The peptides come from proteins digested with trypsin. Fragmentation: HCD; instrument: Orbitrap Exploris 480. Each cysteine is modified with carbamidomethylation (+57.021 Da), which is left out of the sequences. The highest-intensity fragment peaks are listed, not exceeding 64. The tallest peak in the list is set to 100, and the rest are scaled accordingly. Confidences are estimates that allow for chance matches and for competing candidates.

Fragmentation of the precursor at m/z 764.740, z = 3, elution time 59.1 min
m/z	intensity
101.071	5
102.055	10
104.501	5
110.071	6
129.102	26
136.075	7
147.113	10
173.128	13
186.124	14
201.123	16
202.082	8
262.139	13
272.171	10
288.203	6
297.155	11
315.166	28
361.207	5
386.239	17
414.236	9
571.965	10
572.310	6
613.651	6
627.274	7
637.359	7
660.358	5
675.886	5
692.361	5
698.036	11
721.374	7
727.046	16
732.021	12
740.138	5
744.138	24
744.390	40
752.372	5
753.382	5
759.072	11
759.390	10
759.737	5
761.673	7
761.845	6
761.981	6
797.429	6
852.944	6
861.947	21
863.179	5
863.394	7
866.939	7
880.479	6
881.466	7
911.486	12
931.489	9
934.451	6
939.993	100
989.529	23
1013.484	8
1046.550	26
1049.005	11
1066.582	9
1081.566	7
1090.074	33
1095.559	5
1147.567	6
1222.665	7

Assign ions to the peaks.
y1 = 147.113, y2 = 262.139, y3 = 361.207, y5 = 637.359, y6 = 752.372, y7 = 880.479, y9 = 1066.582, y11 = 1222.665, y12 2+ = 675.886, y14 2+ = 797.429, y15 2+ = 861.947, y16 2+ = 911.486, y17 2+ = 939.993, y18 2+ = 989.529, y19 2+ = 1046.550, y19 3+ = 698.036, y20 2+ = 1090.074, y20 3+ = 727.046, b2 = 201.123, b3 = 315.166, b4 = 414.236, y1-H2O = 129.102, y15-H2O 2+ = 852.944, y17-NH3 2+ = 931.489, y20-NH3 2+ = 1081.566, b3-H2O = 297.155, a2 = 173.128, a4 = 386.239, p-NH3 3+ = 759.072, int(KG) = 186.124, int(SN) = 202.082, imm Q = 101.071, imm E = 102.055, imm Y = 136.075

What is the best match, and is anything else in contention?
1. ISNVGVEQDKGVSVKDYLVDK: confident